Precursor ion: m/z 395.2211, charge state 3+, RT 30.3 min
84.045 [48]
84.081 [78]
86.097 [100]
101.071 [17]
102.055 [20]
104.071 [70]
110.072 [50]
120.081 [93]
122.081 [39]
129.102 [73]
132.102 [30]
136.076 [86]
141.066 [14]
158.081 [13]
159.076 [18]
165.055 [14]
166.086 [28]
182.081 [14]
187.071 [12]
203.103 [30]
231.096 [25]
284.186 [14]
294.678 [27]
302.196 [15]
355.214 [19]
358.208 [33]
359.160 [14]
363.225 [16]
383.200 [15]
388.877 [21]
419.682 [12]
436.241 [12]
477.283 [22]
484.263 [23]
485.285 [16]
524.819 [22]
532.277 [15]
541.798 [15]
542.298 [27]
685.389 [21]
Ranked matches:
* TEIDLKAHRT (90%)
PTMs: none | Formula: C50H86N16O17 | Theoretical neutral mass: 1182.6357 Da | Explained intensity: 35% | Protein: E3 ubiquitin-protein ligase ZNF598 (ZNF598, Q86UK7) | Protein positions: 258-267 | Protein's organism: Homo sapiens | Residues whose order the peaks leave open: I3-D4, L5-K6, A7-T10
Fragment matches: [(86.097, "L/I immonium"), (84.081, "K-17 immonium"), (110.072, "H immonium"), (84.045, "E-18 immonium"), (203.103, "a2"), (231.096, "b2"), (484.263, "y4"), (477.283, "y8^2+"), (102.055, "y1-18"), (363.225, "y6^2+"), (541.798, "y9^2+")]

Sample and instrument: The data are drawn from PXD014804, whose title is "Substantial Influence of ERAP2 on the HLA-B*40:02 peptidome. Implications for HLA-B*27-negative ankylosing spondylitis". Sample species: Homo sapiens. The study asks how the aminopeptidase ERAP2 shapes the peptide repertoire presented by HLA-B*40:02, an MHC class I allele linked to ankylosing spondylitis. HLA-B*40:02-bound peptides from wild-type and CRISPR ERAP2-knockout C1R-B*40:02 transfectant cells were compared by label-free quantitative LC-MS/MS, with three independent preparations per cell line. Experimental condition: strain: HMy2.C1R transfected with HLA-B*40:02; material: B lymphoblastoid cells; extract: HLA class I-bound peptides (W6/32 immunoaffinity, acid elution). Protease digestion: not performed. Acquired on Q Exactive with HCD.